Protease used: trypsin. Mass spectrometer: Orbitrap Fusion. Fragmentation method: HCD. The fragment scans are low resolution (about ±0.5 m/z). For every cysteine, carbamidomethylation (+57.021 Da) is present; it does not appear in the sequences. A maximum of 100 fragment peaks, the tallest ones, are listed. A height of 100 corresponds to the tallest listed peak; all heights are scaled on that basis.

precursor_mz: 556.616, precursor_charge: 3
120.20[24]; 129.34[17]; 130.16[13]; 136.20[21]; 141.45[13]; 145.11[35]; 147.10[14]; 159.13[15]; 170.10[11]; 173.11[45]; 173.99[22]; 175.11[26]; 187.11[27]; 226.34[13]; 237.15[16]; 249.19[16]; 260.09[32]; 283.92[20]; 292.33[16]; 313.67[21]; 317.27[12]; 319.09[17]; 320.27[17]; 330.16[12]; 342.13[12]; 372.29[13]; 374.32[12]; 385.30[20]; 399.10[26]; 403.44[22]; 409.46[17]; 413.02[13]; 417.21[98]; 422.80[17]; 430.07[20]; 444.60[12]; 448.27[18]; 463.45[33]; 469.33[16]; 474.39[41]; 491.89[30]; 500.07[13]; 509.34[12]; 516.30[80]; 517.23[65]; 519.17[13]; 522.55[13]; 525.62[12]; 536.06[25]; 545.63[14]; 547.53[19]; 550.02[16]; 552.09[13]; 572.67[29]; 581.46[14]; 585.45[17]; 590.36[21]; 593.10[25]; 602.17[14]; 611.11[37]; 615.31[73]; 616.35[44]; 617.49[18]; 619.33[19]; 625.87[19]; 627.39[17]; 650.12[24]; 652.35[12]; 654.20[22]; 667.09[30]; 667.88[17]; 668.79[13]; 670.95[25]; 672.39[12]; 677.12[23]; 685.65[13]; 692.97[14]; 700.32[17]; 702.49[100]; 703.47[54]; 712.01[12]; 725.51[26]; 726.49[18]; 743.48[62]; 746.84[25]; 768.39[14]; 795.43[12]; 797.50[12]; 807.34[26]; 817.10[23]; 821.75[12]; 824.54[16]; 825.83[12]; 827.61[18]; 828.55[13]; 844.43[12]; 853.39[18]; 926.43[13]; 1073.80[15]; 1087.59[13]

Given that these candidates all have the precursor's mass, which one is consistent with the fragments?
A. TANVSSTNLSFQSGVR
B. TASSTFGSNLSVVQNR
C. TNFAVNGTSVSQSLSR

Result: B, TASSTFGSNLSVVQNR. Ion matches (b and y): 3 for A, 13 for B and 5 for C.

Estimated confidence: near certain, 99%
Matched peaks: 120.20 -> immonium F, 145.11 -> a2, 173.11 -> b2, 175.11 -> y1, 260.09 -> b3, 417.21 -> y3, 448.27 -> b5, 516.30 -> y4, 611.11 -> y11^2, 615.31 -> y5, 652.35 -> b7 or y12-H2O^2, 702.49 -> y6, 703.47 -> y6+i, 797.50 -> y7-H2O, 853.39 -> b9